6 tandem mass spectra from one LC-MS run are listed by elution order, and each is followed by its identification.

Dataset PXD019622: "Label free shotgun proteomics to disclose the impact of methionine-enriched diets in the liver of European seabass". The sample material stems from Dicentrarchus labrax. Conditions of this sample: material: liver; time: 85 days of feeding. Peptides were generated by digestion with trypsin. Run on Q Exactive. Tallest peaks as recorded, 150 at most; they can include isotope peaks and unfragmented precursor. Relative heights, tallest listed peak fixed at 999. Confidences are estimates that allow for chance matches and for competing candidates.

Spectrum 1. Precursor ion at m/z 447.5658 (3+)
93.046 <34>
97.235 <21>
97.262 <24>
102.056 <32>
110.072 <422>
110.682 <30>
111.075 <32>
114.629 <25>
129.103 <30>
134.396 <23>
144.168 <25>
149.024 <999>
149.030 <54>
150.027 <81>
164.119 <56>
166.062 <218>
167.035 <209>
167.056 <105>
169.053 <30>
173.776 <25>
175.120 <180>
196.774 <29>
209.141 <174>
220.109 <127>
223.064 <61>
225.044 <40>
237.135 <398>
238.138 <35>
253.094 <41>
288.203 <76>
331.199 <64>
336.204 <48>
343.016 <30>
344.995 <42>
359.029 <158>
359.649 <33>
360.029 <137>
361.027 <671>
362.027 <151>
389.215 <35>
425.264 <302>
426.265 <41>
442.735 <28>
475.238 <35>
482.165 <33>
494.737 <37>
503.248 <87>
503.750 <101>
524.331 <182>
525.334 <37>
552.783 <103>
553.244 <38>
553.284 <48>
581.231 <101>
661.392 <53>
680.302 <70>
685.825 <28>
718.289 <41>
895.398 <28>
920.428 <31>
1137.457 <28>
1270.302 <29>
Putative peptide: VHVGGDDHVHLR, 99%
Mods: none
Observed mass: 1339.676 Da
Order taken from the database: V1-H2, G4-D7
Fragment annotation: 110.072 is imm(H) | 111.075 is imm(H) M+1 | 175.120 is y1 | 209.141 is a2 | 237.135 is b2 | 238.138 is b2 M+1 | 288.203 is y2 | 331.199 is y5^2 | 336.204 is b3 | 425.264 is y3 | 426.265 is y3 M+1 | 494.737 is y9-NH3^2 | 503.248 is y9^2 | 503.750 is y9^2 M+1 | 524.331 is y4 | 525.334 is y4 M+1 | 552.783 is y10^2 | 553.284 is y10^2 M+1 | 661.392 is y5 | 680.302 is b7

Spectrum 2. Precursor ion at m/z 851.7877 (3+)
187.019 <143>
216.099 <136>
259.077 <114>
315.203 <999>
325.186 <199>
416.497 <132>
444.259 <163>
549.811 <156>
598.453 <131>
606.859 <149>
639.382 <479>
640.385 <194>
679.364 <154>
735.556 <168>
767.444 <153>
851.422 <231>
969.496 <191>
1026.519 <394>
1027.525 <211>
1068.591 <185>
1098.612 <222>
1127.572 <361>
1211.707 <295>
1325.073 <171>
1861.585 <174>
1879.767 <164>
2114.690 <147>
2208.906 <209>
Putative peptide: KKPSEGVTLTGISQTGSDQPVQPAK, 90%
Mods: none
Observed mass: 2552.341 Da
Order taken from the database: K1-G11, S13-Q14, S17-D18, P20-Q22, P23-K25
Fragment annotation: 216.099 is SQ internal | 315.203 is y3 | 325.186 is QPV internal | 549.811 is b11^2 | 639.382 is y6 | 640.385 is y6 M+1 | 767.444 is y7 | 969.496 is y9 | 1026.519 is y10 | 1027.525 is y10 M+1 | 1098.612 is b11 | 1127.572 is y11 | 1211.707 is b12

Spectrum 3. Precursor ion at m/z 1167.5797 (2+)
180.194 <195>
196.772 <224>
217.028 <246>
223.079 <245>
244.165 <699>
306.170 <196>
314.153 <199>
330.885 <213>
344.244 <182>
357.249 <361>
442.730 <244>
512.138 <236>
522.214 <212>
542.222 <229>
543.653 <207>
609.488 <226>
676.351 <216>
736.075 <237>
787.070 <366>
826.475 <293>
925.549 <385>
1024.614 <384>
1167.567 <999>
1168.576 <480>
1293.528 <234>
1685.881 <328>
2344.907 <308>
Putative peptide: FTSGEGASSNSGEVVVNQQVLPK, 90%
Mods: none
Observed mass: 2333.145 Da
Order taken from the database: F1-E5, G6-V14, N17-V20, P22-K23
Fragment annotation: 244.165 is y2 | 357.249 is y3 | 522.214 is b5 | 826.475 is y7 | 925.549 is y8 | 1024.614 is y9 | 1293.528 is b14-NH3

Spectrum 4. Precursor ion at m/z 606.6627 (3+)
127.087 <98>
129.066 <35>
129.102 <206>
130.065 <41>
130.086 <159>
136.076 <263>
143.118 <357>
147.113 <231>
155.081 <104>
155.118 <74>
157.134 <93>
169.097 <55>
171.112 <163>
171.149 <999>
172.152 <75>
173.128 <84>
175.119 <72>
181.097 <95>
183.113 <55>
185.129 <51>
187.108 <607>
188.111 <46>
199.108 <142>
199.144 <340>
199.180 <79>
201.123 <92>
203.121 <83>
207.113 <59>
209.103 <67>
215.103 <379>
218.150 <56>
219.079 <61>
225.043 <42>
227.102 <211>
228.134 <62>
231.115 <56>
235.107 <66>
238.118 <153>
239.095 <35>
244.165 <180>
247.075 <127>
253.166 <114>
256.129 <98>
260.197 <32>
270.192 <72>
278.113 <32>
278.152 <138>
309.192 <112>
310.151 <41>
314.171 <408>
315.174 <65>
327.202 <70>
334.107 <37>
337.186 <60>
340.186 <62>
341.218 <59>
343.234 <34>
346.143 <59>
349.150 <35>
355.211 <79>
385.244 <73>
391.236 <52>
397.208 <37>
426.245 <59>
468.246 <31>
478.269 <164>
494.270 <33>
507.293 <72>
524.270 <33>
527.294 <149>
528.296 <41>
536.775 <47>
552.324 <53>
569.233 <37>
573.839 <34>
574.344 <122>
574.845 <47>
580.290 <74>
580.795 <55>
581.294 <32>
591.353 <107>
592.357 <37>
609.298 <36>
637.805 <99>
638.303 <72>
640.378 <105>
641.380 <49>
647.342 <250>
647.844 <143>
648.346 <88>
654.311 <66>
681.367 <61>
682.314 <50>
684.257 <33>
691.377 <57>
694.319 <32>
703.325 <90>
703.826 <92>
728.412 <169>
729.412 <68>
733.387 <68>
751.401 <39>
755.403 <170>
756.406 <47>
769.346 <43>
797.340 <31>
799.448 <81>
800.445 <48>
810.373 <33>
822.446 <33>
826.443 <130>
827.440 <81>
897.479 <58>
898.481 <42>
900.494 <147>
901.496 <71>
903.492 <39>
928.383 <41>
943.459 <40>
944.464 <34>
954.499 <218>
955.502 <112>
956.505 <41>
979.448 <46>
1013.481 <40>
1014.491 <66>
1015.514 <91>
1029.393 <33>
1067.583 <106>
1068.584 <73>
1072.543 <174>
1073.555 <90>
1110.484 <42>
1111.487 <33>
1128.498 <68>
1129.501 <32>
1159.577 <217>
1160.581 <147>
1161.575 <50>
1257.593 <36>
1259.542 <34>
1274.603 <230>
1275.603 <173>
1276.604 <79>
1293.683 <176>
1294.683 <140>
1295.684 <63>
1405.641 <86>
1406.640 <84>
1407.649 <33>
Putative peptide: GLGPTVPELGAADLTAHAK, 99%
Mods: none
Observed mass: 1816.966 Da
Order taken from the database: G1-L2, P4-V6, P7-E8
Fragment annotation: 129.102 is y1-H2O | 130.086 is y1-NH3 | 143.118 is a2 | 147.113 is y1 | 171.112 is b2 | 201.123 is y2-NH3 | 218.150 is y2 | 228.134 is b3 | 238.118 is GPT-H2O internal | 256.129 is GPT internal | 310.151 is TAH internal | 340.186 is PEL internal | 355.211 is y3 | 397.208 is PELG internal | 426.245 is y4 | 468.246 is PELGA internal | 507.293 is b6-H2O | 524.270 is PTVPE internal | 527.294 is y5 | 528.296 is y5 M+1 | 640.378 is y6 | 641.380 is y6 M+1 | 647.342 is y13^2 | 647.844 is y13^2 M+1 | 648.346 is y13^2 M+2 | 733.387 is b8-H2O | 751.401 is b8 | 755.403 is y7 | 756.406 is y7 M+1 | 826.443 is y8 | 827.440 is y8 M+1 | 897.479 is y9 | 898.481 is y9 M+1 | 903.492 is b10-H2O | 954.499 is y10 | 955.502 is y10 M+1 | 956.505 is y10 M+2 | 1067.583 is y11 | 1068.584 is y11 M+1 | 1293.683 is y13 | 1294.683 is y13 M+1 | 1295.684 is y13 M+2

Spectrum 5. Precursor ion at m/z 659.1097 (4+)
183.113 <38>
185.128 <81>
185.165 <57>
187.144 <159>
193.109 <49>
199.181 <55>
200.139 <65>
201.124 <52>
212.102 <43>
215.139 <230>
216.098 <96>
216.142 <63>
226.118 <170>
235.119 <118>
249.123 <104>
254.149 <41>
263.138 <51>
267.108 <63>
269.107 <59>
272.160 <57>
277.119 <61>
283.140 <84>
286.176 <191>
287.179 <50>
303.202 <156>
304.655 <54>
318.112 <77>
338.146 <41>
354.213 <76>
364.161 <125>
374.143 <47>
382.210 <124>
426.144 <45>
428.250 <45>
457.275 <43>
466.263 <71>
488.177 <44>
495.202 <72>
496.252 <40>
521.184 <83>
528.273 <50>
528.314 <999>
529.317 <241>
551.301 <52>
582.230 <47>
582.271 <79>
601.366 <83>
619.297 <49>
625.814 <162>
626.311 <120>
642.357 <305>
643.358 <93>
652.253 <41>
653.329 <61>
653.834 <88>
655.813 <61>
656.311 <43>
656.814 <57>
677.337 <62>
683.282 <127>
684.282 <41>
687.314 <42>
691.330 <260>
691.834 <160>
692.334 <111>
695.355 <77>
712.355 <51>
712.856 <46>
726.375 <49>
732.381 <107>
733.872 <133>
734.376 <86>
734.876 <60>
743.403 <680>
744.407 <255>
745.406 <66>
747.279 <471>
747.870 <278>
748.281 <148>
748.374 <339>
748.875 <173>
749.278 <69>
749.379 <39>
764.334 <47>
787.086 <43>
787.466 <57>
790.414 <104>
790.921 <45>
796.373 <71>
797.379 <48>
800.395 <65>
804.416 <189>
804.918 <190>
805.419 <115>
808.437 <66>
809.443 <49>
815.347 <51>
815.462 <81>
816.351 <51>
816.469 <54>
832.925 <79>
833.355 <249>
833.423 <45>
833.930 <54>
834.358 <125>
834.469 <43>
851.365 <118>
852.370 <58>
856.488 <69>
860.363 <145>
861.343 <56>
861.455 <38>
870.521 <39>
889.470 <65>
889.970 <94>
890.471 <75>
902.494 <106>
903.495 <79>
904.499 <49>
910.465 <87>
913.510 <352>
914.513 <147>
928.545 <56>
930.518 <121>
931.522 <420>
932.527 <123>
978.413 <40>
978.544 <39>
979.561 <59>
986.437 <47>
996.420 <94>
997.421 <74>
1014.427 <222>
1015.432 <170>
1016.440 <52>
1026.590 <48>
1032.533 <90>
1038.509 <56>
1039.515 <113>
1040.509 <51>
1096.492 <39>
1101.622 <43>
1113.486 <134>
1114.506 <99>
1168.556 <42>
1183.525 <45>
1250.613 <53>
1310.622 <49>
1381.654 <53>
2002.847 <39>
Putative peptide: IAKDEGWLAEHMLILGITNPQGVK, 99%
Mods: none
Observed mass: 2632.410 Da
Order taken from the database: I1-A2, K3-D4, E5-W7, L8-H11, P20-Q21, G22-K24
Fragment annotation: 185.128 is b2 | 254.149 is GIT-H2O internal | 272.160 is GIT internal | 283.140 is PQG internal | 286.176 is y3-NH3 | 287.179 is y3-NH3 M+1 | 303.202 is y3 | 338.146 is AEH internal | 382.210 is PQGV internal | 428.250 is b4 | 488.177 is DEGW internal | 528.314 is y5 | 529.317 is y5 M+1 | 625.814 is b11^2 | 626.311 is b11^2 M+1 | 642.357 is y6 | 643.358 is y6 M+1 | 691.330 is b12^2 | 691.834 is b12^2 M+1 | 692.334 is b12^2 M+2 | 726.375 is y7-NH3 | 743.403 is y7 | 744.407 is y7 M+1 | 745.406 is y7 M+2 | 747.870 is b13^2 | 748.374 is b13^2 M+1 | 748.875 is b13^2 M+2 | 749.379 is b13^2 M+3 | 800.395 is b7 | 804.416 is b14^2 | 804.918 is b14^2 M+1 | 805.419 is b14^2 M+2 | 856.488 is y8 | 889.470 is b16^2 | 889.970 is b16^2 M+1 | 890.471 is b16^2 M+2 | 913.510 is y9 | 914.513 is y9 M+1 | 1026.590 is y10 | 1250.613 is b11 | 1381.654 is b12

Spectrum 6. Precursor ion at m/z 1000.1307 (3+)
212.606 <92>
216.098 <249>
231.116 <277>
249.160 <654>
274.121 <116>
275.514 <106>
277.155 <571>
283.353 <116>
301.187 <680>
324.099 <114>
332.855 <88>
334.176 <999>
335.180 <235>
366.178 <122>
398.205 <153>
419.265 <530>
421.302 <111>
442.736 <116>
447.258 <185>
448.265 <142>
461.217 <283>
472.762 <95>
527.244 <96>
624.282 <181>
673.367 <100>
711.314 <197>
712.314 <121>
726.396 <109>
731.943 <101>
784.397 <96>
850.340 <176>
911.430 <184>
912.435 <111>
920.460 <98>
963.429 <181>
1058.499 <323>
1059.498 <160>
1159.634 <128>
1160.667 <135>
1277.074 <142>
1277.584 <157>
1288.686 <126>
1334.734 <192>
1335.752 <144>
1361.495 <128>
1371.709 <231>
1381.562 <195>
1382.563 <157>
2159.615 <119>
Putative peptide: YLGIPGDKEYC[+57.0215]ITSDDLFSLSYC[+57.0215]PGK, 90%
Mods: carbamidomethylation on C11 and carbamidomethylation on C23
Observed mass: 2997.370 Da
Order taken from the database: Y1-L2, P5-L17, S19-L20, P24-K26
Fragment annotation: 231.116 is y4^2 | 249.160 is a2 | 274.121 is C[+57.0215]I internal | 277.155 is b2 | 301.187 is y3 | 324.099 is YC[+57.0215] internal | 334.176 is b3 | 335.180 is b3 M+1 | 398.205 is PGDK internal | 419.265 is a4 | 447.258 is b4 | 461.217 is y4 | 527.244 is PGDKE internal | 624.282 is y5 | 711.314 is y6 | 712.314 is y6 M+1 | 911.430 is y8 | 912.435 is y8 M+1 | 1058.499 is y9 | 1059.498 is y9 M+1